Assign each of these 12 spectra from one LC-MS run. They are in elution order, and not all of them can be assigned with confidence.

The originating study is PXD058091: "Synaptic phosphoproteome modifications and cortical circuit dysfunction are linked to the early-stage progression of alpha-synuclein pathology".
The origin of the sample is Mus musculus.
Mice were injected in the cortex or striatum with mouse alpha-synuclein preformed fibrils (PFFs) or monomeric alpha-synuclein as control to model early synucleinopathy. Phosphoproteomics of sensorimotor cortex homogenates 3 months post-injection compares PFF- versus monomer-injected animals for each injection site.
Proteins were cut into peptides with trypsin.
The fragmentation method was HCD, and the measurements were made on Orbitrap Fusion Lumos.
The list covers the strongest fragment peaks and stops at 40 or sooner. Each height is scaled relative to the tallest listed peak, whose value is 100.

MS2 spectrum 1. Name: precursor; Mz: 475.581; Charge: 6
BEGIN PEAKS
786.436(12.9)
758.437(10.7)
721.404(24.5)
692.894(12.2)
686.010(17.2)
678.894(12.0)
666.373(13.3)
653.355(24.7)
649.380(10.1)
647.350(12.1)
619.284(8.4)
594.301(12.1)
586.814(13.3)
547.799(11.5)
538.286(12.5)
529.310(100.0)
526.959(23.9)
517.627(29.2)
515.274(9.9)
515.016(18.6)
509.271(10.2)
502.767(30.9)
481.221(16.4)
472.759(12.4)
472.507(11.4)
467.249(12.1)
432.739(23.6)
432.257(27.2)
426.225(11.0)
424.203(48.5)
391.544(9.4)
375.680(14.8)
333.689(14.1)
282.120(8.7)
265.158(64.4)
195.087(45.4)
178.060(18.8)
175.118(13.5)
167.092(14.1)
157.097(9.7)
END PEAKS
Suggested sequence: GHSAQIAKPIRPGQHPAAS(ph)PTHPGTVR (confidence 0.98)
Calculated mass: 2847.4406 Da | Cleavages seen: 12 of 26 | Protein match: Kinesin-1 heavy chain (Kif5b, Q61768) | Order not shown by the fragments: G1-H2, A4-Q5, A7-K8, P9-Q14, P16-S19, P20-T21, G24-V26
Fragment annotation:
BEGIN PEAKS
786.436(12.9) (?)
758.437(10.7) (?)
721.404(24.5) (b14^2+)
692.894(12.2) (?)
686.010(17.2) (y19^3+)
678.894(12.0) (?)
666.373(13.3) (y6)
653.355(24.7) (?)
649.380(10.1) (int. PIRPGQ)
647.350(12.1) (?)
619.284(8.4) (?)
594.301(12.1) (b6)
586.814(13.3) (y12-H3PO4^2+)
547.799(11.5) (?)
538.286(12.5) (y11-H3PO4^2+)
529.310(100.0) (y5)
526.959(23.9) (b15^3+)
517.627(29.2) (?)
515.274(9.9) (?)
515.016(18.6) (?)
509.271(10.2) (?)
502.767(30.9) (y10-H3PO4^2+)
481.221(16.4) (b5)
472.759(12.4) (?)
472.507(11.4) (?)
467.249(12.1) (y9-H3PO4^2+)
432.739(23.6) (y8^2+)
432.257(27.2) (y4)
426.225(11.0) (?)
424.203(48.5) (y12^3+)
391.544(9.4) (?)
375.680(14.8) (?)
333.689(14.1) (y6^2+)
282.120(8.7) (b3)
265.158(64.4) (y5^2+)
195.087(45.4) (b2)
178.060(18.8) (?)
175.118(13.5) (y1)
167.092(14.1) (a2)
157.097(9.7) (?)
END PEAKS

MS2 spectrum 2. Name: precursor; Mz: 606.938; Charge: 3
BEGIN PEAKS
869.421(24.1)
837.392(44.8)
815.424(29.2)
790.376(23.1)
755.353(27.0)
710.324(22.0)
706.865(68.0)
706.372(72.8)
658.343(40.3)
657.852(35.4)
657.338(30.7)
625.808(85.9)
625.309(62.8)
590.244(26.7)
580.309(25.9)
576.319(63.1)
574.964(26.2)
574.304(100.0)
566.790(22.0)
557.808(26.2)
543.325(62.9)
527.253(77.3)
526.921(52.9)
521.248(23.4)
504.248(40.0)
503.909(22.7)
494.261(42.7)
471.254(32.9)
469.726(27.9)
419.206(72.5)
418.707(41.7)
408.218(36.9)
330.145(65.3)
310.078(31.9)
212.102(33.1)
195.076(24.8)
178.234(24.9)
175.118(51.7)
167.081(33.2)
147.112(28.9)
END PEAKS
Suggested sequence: AAS(ph)PYSQRPAS(ph)PTAVR (confidence 0.90)
Calculated mass: 1817.7863 Da | Cleavages seen: 5 of 15 | Protein match: Plakophilin-4 (Pkp4, Q68FH0) | Order not shown by the fragments: A1-S3, P4-Y5, S6-A10, P12-V15
Fragment annotation:
BEGIN PEAKS
869.421(24.1) (?)
837.392(44.8) (?)
815.424(29.2) (?)
790.376(23.1) (?)
755.353(27.0) (y13^2+)
710.324(22.0) (y6)
706.865(68.0) (?)
706.372(72.8) (y13-H3PO4^2+)
658.343(40.3) (?)
657.852(35.4) (y12-H3PO4^2+)
657.338(30.7) (?)
625.808(85.9) (y11^2+ M+1)
625.309(62.8) (y11^2+)
590.244(26.7) (?)
580.309(25.9) (?)
576.319(63.1) (y11-H3PO4^2+)
574.964(26.2) (?)
574.304(100.0) (?)
566.790(22.0) (?)
557.808(26.2) (?)
543.325(62.9) (y5)
527.253(77.3) (?)
526.921(52.9) (?)
521.248(23.4) (?)
504.248(40.0) (y13^3+ M+1)
503.909(22.7) (y13^3+)
494.261(42.7) (?)
471.254(32.9) (?)
469.726(27.9) (?)
419.206(72.5) (?)
418.707(41.7) (?)
408.218(36.9) (?)
330.145(65.3) (?)
310.078(31.9) (b3)
212.102(33.1) (b3-H3PO4)
195.076(24.8) (?)
178.234(24.9) (?)
175.118(51.7) (y1)
167.081(33.2) (?)
147.112(28.9) (?)
END PEAKS

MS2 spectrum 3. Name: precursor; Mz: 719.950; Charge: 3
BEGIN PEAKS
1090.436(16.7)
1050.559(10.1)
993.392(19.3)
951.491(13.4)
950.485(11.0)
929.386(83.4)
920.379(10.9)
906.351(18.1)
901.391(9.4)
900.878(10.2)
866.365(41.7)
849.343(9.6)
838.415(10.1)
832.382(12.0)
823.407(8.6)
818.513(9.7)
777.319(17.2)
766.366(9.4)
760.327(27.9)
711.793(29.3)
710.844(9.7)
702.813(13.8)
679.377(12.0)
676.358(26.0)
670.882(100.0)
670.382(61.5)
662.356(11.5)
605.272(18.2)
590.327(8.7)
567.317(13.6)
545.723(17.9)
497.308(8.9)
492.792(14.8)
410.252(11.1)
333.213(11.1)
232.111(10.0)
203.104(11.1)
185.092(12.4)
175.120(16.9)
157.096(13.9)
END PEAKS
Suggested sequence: TTGS(ph)PDDRSAPSEGDEWDR (confidence 0.99)
Calculated mass: 2156.8284 Da | Cleavages seen: 10 of 18 | Protein match: Cerebral cavernous malformations protein 2 homolog (Ccm2, Q8K2Y9) | Order not shown by the fragments: G3-S4, P5-D6, R8-A10, G14-D15, E16-D18
Fragment annotation:
BEGIN PEAKS
1090.436(16.7) (y9)
1050.559(10.1) (?)
993.392(19.3) (y8)
951.491(13.4) (?)
950.485(11.0) (?)
929.386(83.4) (y17-H3PO4^2+)
920.379(10.9) (?)
906.351(18.1) (y7)
901.391(9.4) (?)
900.878(10.2) (y16-H3PO4^2+)
866.365(41.7) (y15^2+)
849.343(9.6) (?)
838.415(10.1) (?)
832.382(12.0) (?)
823.407(8.6) (?)
818.513(9.7) (?)
777.319(17.2) (y6)
766.366(9.4) (?)
760.327(27.9) (y13^2+)
711.793(29.3) (?)
710.844(9.7) (?)
702.813(13.8) (y12^2+)
679.377(12.0) (?)
676.358(26.0) (?)
670.882(100.0) (?)
670.382(61.5) (?)
662.356(11.5) (?)
605.272(18.2) (y4)
590.327(8.7) (?)
567.317(13.6) (?)
545.723(17.9) (y9^2+)
497.308(8.9) (?)
492.792(14.8) (?)
410.252(11.1) (?)
333.213(11.1) (?)
232.111(10.0) (?)
203.104(11.1) (b2)
185.092(12.4) (b2-H2O)
175.120(16.9) (y1)
157.096(13.9) (?)
END PEAKS

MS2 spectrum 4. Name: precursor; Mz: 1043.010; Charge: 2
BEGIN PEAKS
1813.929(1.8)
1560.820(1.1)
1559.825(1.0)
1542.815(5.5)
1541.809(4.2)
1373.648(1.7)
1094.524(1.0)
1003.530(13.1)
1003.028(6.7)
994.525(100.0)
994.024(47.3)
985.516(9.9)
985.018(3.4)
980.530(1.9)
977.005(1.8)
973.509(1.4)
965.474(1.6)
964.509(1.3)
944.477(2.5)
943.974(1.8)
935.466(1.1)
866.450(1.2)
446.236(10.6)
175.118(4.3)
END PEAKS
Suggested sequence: KQNLLAS(ph)REALYGDAAER (confidence 0.60)
Fragment annotation:
BEGIN PEAKS
1813.929(1.8) (?)
1560.820(1.1) (?)
1559.825(1.0) (?)
1542.815(5.5) (b14-H3PO4 M+1)
1541.809(4.2) (b14-H3PO4)
1373.648(1.7) (?)
1094.524(1.0) (y10)
1003.530(13.1) (?)
1003.028(6.7) (?)
994.525(100.0) (precursor-H3PO4^2+ M+1)
994.024(47.3) (precursor-H3PO4^2+)
985.516(9.9) (?)
985.018(3.4) (?)
980.530(1.9) (?)
977.005(1.8) (?)
973.509(1.4) (b8-H2O)
965.474(1.6) (y9)
964.509(1.3) (?)
944.477(2.5) (?)
943.974(1.8) (?)
935.466(1.1) (?)
866.450(1.2) (?)
446.236(10.6) (y4)
175.118(4.3) (y1)
END PEAKS

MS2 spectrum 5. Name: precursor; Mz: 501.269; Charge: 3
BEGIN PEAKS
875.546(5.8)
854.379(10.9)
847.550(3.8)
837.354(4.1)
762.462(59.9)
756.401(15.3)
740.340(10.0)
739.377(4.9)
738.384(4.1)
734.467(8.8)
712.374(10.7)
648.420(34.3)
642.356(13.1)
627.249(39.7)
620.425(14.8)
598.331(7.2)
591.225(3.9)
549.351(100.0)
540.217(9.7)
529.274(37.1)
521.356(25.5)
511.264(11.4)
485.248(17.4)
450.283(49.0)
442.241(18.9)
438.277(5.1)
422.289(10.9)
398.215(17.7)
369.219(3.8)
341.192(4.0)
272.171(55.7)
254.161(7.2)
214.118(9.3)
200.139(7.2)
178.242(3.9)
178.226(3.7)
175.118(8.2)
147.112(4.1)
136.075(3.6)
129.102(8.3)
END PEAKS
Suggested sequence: RPPVVVNLSTS(ph)PR (confidence 0.95)
Calculated mass: 1500.7814 Da | Cleavages seen: 9 of 12 | Protein match: Apical junction component 1 homolog (Ajm1, A2AJA9) | Order not shown by the fragments: R1-P2, P3-V4, T10-S11
Fragment annotation:
BEGIN PEAKS
875.546(5.8) (b8)
854.379(10.9) (y7)
847.550(3.8) (a8)
837.354(4.1) (y7-NH3)
762.462(59.9) (b7)
756.401(15.3) (y7-H3PO4)
740.340(10.0) (y6)
739.377(4.9) (?)
738.384(4.1) (?)
734.467(8.8) (a7)
712.374(10.7) (?)
648.420(34.3) (b6)
642.356(13.1) (y6-H3PO4)
627.249(39.7) (y5)
620.425(14.8) (a6)
598.331(7.2) (?)
591.225(3.9) (?)
549.351(100.0) (b5)
540.217(9.7) (y4)
529.274(37.1) (y5-H3PO4)
521.356(25.5) (a5)
511.264(11.4) (?)
485.248(17.4) (?)
450.283(49.0) (b4)
442.241(18.9) (y4-H3PO4)
438.277(5.1) (b8^2+)
422.289(10.9) (a4)
398.215(17.7) (?)
369.219(3.8) (?)
341.192(4.0) (y3-H3PO4)
272.171(55.7) (y2)
254.161(7.2) (b2)
214.118(9.3) (int. VN)
200.139(7.2) (?)
178.242(3.9) (?)
178.226(3.7) (?)
175.118(8.2) (y1)
147.112(4.1) (?)
136.075(3.6) (?)
129.102(8.3) (?)
END PEAKS

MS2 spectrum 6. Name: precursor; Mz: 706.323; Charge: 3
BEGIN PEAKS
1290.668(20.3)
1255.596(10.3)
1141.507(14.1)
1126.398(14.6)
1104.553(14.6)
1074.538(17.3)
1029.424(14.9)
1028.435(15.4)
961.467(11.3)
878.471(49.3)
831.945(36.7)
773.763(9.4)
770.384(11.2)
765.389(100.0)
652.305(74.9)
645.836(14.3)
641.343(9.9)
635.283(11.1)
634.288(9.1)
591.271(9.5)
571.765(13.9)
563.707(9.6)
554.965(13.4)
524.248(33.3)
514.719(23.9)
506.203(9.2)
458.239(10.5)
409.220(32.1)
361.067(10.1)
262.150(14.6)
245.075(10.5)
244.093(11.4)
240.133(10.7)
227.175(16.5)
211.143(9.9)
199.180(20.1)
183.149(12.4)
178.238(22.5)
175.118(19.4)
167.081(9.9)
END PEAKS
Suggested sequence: GGSKQQS(ph)EEDLLLQDFSR (confidence 0.95)
Calculated mass: 2115.9474 Da | Cleavages seen: 9 of 17 | Protein match: Translocon-associated protein subunit gamma (Ssr3, Q9DCF9) | Order not shown by the fragments: G1-Q5, Q6-D10
Fragment annotation:
BEGIN PEAKS
1290.668(20.3) (?)
1255.596(10.3) (?)
1141.507(14.1) (b11-H3PO4)
1126.398(14.6) (b10)
1104.553(14.6) (?)
1074.538(17.3) (?)
1029.424(14.9) (?)
1028.435(15.4) (b10-H3PO4)
961.467(11.3) (?)
878.471(49.3) (y7)
831.945(36.7) (?)
773.763(9.4) (?)
770.384(11.2) (?)
765.389(100.0) (y6)
652.305(74.9) (y5)
645.836(14.3) (?)
641.343(9.9) (?)
635.283(11.1) (y5-NH3)
634.288(9.1) (y5-H2O)
591.271(9.5) (?)
571.765(13.9) (?)
563.707(9.6) (b10^2+)
554.965(13.4) (?)
524.248(33.3) (y4)
514.719(23.9) (b10-H3PO4^2+)
506.203(9.2) (?)
458.239(10.5) (b5)
409.220(32.1) (y3)
361.067(10.1) (?)
262.150(14.6) (y2)
245.075(10.5) (int. ED)
244.093(11.4) (int. QD)
240.133(10.7) (?)
227.175(16.5) (int. LL)
211.143(9.9) (?)
199.180(20.1) (int. LL-CO)
183.149(12.4) (?)
178.238(22.5) (?)
175.118(19.4) (y1)
167.081(9.9) (?)
END PEAKS

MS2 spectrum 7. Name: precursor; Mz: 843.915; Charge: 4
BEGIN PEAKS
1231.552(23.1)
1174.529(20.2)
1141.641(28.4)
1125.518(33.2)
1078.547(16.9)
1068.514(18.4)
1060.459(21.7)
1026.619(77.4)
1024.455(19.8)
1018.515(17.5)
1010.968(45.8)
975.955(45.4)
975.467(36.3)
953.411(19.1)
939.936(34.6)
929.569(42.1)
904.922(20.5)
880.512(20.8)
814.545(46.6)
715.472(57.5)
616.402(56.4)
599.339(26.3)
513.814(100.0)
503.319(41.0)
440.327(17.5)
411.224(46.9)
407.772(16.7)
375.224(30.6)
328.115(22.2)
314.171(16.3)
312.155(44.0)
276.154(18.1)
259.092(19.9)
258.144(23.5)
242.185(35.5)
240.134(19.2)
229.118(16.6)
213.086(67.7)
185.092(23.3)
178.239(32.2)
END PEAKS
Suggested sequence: IKEEVLS(ph)ESETEAHQDAAALDPDVVIKVEK (confidence 0.55); or IKEEVLSES(ph)ETEAHQDAAALDPDVVIKVEK (confidence 0.30); or IKEEVLSESET(ph)EAHQDAAALDPDVVIKVEK (confidence 0.10)
Same sequence; the site is what is uncertain.
Protein match: Anaphase-promoting complex subunit 4 (Anapc4, Q91W96)
Fragment annotation for the leading candidate:
BEGIN PEAKS
1231.552(23.1) (?)
1174.529(20.2) (?)
1141.641(28.4) (y10)
1125.518(33.2) (?)
1078.547(16.9) (?)
1068.514(18.4) (?)
1060.459(21.7) (?)
1026.619(77.4) (y9)
1024.455(19.8) (b18^2+)
1018.515(17.5) (?)
1010.968(45.8) (b19-H3PO4^2+)
975.955(45.4) (?)
975.467(36.3) (b18-H3PO4^2+)
953.411(19.1) (b16^2+)
939.936(34.6) (b17-H3PO4^2+)
929.569(42.1) (y8)
904.922(20.5) (?)
880.512(20.8) (?)
814.545(46.6) (y7)
715.472(57.5) (y6)
616.402(56.4) (y5)
599.339(26.3) (b5)
513.814(100.0) (y9^2+)
503.319(41.0) (y4)
440.327(17.5) (?)
411.224(46.9) (int. PDVV)
407.772(16.7) (y7^2+)
375.224(30.6) (y3)
328.115(22.2) (int. DPD)
314.171(16.3) (int. DVV)
312.155(44.0) (int. PDV)
276.154(18.1) (y2)
259.092(19.9) (int. EE)
258.144(23.5) (y2-H2O)
242.185(35.5) (b2)
240.134(19.2) (?)
229.118(16.6) (int. EV)
213.086(67.7) (int. DP)
185.092(23.3) (int. DP-CO)
178.239(32.2) (?)
END PEAKS

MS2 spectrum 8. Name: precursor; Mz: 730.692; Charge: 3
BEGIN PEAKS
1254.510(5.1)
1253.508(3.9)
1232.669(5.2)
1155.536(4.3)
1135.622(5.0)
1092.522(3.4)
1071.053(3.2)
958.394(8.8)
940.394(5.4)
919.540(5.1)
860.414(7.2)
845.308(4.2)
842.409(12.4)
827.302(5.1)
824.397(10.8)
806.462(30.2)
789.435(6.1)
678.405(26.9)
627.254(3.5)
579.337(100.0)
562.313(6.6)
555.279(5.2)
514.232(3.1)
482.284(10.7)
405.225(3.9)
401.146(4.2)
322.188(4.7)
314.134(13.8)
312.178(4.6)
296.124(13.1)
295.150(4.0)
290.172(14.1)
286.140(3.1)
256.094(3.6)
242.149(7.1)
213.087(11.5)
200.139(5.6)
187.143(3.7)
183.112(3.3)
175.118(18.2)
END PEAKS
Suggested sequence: EAKS(ph)SFDLPDTLQVPGLHR (confidence 0.60); or EAKSS(ph)FDLPDTLQVPGLHR (confidence 0.40)
Same sequence; the site is what is uncertain.
Protein match: Voltage-dependent T-type calcium channel subunit alpha (Cacna1g, Q5SUF7)
Fragment annotation for the leading candidate:
BEGIN PEAKS
1254.510(5.1) (b11-H2O M+1)
1253.508(3.9) (b11-H2O)
1232.669(5.2) (y11)
1155.536(4.3) (?)
1135.622(5.0) (y10)
1092.522(3.4) (?)
1071.053(3.2) (?)
958.394(8.8) (b8)
940.394(5.4) (?)
919.540(5.1) (y8)
860.414(7.2) (b8-H3PO4)
845.308(4.2) (b7)
842.409(12.4) (?)
827.302(5.1) (b7-H2O)
824.397(10.8) (?)
806.462(30.2) (y7)
789.435(6.1) (y7-NH3)
678.405(26.9) (y6)
627.254(3.5) (b11-H2O^2+)
579.337(100.0) (y5)
562.313(6.6) (y5-NH3)
555.279(5.2) (int. PDTLQ)
514.232(3.1) (?)
482.284(10.7) (y4)
405.225(3.9) (int. PGLH)
401.146(4.2) (?)
322.188(4.7) (?)
314.134(13.8) (int. PDT)
312.178(4.6) (y2)
296.124(13.1) (int. PDT-H2O)
295.150(4.0) (y2-NH3)
290.172(14.1) (y5^2+)
286.140(3.1) (?)
256.094(3.6) (?)
242.149(7.1) (int. LQ)
213.087(11.5) (int. PD)
200.139(5.6) (int. AK)
187.143(3.7) (?)
183.112(3.3) (?)
175.118(18.2) (y1)
END PEAKS

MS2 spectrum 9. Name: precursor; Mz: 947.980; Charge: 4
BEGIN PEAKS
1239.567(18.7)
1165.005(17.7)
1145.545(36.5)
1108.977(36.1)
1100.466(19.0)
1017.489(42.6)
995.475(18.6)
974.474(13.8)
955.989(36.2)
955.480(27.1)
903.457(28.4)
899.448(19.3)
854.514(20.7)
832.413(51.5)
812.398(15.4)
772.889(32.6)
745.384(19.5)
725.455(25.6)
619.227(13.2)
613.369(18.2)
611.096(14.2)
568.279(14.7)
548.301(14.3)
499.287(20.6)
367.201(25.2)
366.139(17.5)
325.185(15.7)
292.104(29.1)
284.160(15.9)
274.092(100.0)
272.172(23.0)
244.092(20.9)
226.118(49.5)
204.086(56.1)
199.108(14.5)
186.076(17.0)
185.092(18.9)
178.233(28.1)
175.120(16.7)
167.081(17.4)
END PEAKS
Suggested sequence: KALADLIEKELSVQDQPSLS(ph)PTSLQNASSHTTTAK (confidence 0.55); or KALADLIEKELSVQDQPS(ph)LSPTSLQNASSHTTTAK (confidence 0.15); or KALADLIEKELSVQDQPSLSPT(ph)SLQNASSHTTTAK (confidence 0.10); or KALADLIEKELSVQDQPSLSPTS(ph)LQNASSHTTTAK (confidence 0.10)
Same sequence; the site is what is uncertain.
Protein match: CCR4-NOT transcription complex subunit 4 (Cnot4, Q8BT14)
Fragment annotation for the leading candidate:
BEGIN PEAKS
1239.567(18.7) (y23^2+)
1165.005(17.7) (?)
1145.545(36.5) (y11)
1108.977(36.1) (?)
1100.466(19.0) (?)
1017.489(42.6) (y10)
995.475(18.6) (y19-H2O^2+)
974.474(13.8) (?)
955.989(36.2) (y19-H3PO4^2+ M+1)
955.480(27.1) (y19-H3PO4^2+)
903.457(28.4) (y9)
899.448(19.3) (?)
854.514(20.7) (b8)
832.413(51.5) (y8)
812.398(15.4) (?)
772.889(32.6) (?)
745.384(19.5) (y7)
725.455(25.6) (b7)
619.227(13.2) (?)
613.369(18.2) (?)
611.096(14.2) (?)
568.279(14.7) (?)
548.301(14.3) (?)
499.287(20.6) (b5)
367.201(25.2) (?)
366.139(17.5) (?)
325.185(15.7) (?)
292.104(29.1) (?)
284.160(15.9) (?)
274.092(100.0) (?)
272.172(23.0) (?)
244.092(20.9) (?)
226.118(49.5) (?)
204.086(56.1) (?)
199.108(14.5) (?)
186.076(17.0) (?)
185.092(18.9) (?)
178.233(28.1) (?)
175.120(16.7) (?)
167.081(17.4) (?)
END PEAKS

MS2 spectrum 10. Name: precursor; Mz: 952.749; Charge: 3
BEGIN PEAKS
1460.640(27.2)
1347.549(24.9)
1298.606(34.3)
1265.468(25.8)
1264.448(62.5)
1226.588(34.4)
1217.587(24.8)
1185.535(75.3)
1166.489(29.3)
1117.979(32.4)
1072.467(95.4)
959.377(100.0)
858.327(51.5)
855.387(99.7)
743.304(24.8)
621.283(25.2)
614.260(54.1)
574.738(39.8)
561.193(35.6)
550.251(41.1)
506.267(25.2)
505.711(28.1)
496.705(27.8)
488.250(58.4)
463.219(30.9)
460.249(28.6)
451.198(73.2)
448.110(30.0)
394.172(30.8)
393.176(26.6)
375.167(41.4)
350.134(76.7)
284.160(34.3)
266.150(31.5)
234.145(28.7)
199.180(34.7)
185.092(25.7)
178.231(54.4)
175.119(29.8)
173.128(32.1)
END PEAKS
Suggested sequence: HVTS(ph)NASDSESSYLILITDEYGC(cam)SK (confidence 0.35); or HVTSNAS(ph)DSESSYLILITDEYGC(cam)SK (confidence 0.25); or HVT(ph)SNASDSESSYLILITDEYGC(cam)SK (confidence 0.20); or HVTSNASDS(ph)ESSYLILITDEYGC(cam)SK (confidence 0.15)
Same sequence; the site is what is uncertain.
Protein match: Discs large MAGUK scaffold protein 1 (Dlg1, D3Z3B8)
Fragment annotation for the leading candidate:
BEGIN PEAKS
1460.640(27.2) (b14-H3PO4)
1347.549(24.9) (b13-H3PO4)
1298.606(34.3) (y11)
1265.468(25.8) (?)
1264.448(62.5) (b12-H2O)
1226.588(34.4) (?)
1217.587(24.8) (?)
1185.535(75.3) (y10)
1166.489(29.3) (?)
1117.979(32.4) (?)
1072.467(95.4) (y9)
959.377(100.0) (y8)
858.327(51.5) (y7)
855.387(99.7) (?)
743.304(24.8) (y6)
621.283(25.2) (?)
614.260(54.1) (y5)
574.738(39.8) (?)
561.193(35.6) (?)
550.251(41.1) (?)
506.267(25.2) (?)
505.711(28.1) (b10-H3PO4^2+)
496.705(27.8) (?)
488.250(58.4) (?)
463.219(30.9) (?)
460.249(28.6) (?)
451.198(73.2) (y4)
448.110(30.0) (?)
394.172(30.8) (y3)
393.176(26.6) (?)
375.167(41.4) (?)
350.134(76.7) (int. EYG)
284.160(34.3) (?)
266.150(31.5) (?)
234.145(28.7) (y2)
199.180(34.7) (?)
185.092(25.7) (?)
178.231(54.4) (?)
175.119(29.8) (?)
173.128(32.1) (?)
END PEAKS

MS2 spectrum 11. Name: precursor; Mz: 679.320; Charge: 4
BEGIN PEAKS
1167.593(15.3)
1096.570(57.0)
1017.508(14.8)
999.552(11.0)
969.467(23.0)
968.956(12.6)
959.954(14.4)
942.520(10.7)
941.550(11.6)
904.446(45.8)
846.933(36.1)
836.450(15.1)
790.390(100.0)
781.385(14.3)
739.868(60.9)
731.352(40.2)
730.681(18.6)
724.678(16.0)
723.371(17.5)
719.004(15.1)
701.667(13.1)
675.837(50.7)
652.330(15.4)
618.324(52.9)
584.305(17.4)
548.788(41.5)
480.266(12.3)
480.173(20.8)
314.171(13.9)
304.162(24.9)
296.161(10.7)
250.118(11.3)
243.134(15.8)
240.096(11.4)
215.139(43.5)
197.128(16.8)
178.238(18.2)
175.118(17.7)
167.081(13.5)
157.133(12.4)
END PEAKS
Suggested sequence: ELALSS(ph)PEDLTQDFEELKREER (confidence 0.75); or ELALS(ph)SPEDLTQDFEELKREER (confidence 0.20)
Same sequence; the site is what is uncertain.
Protein match: Microtubule-associated protein 1A (Map1a, Q9QYR6)
Fragment annotation for the leading candidate:
BEGIN PEAKS
1167.593(15.3) (?)
1096.570(57.0) (?)
1017.508(14.8) (?)
999.552(11.0) (?)
969.467(23.0) (?)
968.956(12.6) (?)
959.954(14.4) (y15-H2O^2+)
942.520(10.7) (?)
941.550(11.6) (?)
904.446(45.8) (y14^2+)
846.933(36.1) (y13^2+)
836.450(15.1) (?)
790.390(100.0) (y12^2+)
781.385(14.3) (y12-H2O^2+)
739.868(60.9) (y11^2+)
731.352(40.2) (y11-NH3^2+)
730.681(18.6) (?)
724.678(16.0) (?)
723.371(17.5) (?)
719.004(15.1) (?)
701.667(13.1) (?)
675.837(50.7) (y10^2+)
652.330(15.4) (?)
618.324(52.9) (y9^2+)
584.305(17.4) (?)
548.788(41.5) (?)
480.266(12.3) (y7^2+)
480.173(20.8) (?)
314.171(13.9) (b3)
304.162(24.9) (y2)
296.161(10.7) (b3-H2O)
250.118(11.3) (?)
243.134(15.8) (b2)
240.096(11.4) (?)
215.139(43.5) (a2)
197.128(16.8) (?)
178.238(18.2) (?)
175.118(17.7) (y1)
167.081(13.5) (?)
157.133(12.4) (?)
END PEAKS

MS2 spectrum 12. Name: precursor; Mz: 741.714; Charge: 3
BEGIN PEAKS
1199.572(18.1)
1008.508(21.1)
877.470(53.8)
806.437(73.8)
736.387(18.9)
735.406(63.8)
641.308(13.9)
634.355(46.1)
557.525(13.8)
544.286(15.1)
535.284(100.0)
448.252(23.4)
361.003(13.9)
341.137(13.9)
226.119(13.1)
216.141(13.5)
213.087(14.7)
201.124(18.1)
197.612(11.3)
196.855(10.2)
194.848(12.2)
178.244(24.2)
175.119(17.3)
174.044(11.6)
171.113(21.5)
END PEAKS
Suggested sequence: GLVSTLQSATEQMAATVSSSVR (confidence 0.90)
Calculated mass: 2222.1213 Da | Cleavages seen: 9 of 21 | Protein match: Enhancer of mRNA-decapping protein 4 (Edc4, Q3UJB9) | Order not shown by the fragments: G1-L2, V3-Q12, S19-V21
Fragment annotation:
BEGIN PEAKS
1199.572(18.1) (?)
1008.508(21.1) (y10)
877.470(53.8) (y9)
806.437(73.8) (y8)
736.387(18.9) (?)
735.406(63.8) (y7)
641.308(13.9) (?)
634.355(46.1) (y6)
557.525(13.8) (?)
544.286(15.1) (?)
535.284(100.0) (y5)
448.252(23.4) (y4)
361.003(13.9) (?)
341.137(13.9) (?)
226.119(13.1) (?)
216.141(13.5) (?)
213.087(14.7) (?)
201.124(18.1) (int. TV)
197.612(11.3) (?)
196.855(10.2) (?)
194.848(12.2) (?)
178.244(24.2) (?)
175.119(17.3) (y1)
174.044(11.6) (?)
171.113(21.5) (b2)
END PEAKS